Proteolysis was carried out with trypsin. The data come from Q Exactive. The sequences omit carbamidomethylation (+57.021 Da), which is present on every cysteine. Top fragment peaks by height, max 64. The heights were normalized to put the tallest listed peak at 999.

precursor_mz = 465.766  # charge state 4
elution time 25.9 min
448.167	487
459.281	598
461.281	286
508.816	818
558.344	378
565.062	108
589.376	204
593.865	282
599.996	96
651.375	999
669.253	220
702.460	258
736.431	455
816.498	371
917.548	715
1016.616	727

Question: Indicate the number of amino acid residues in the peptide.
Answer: The peptide has 18 residues.

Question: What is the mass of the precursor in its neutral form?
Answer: 1859.035 Da, where the mass equals 4 times (m/z − 1.00728).

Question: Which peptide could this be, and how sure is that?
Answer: GISMAVDAVVTNLKSKAR (confident, 99%)

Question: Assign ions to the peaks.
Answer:
m/z 461.281: y4
m/z 589.376: y5
m/z 702.460: y6
m/z 816.498: y7
m/z 917.548: y8
m/z 459.281: y8^2
m/z 1016.616: y9
m/z 508.816: y9^2
m/z 558.344: y10^2
m/z 593.865: y11^2
m/z 651.375: y12^2
m/z 736.431: y14^2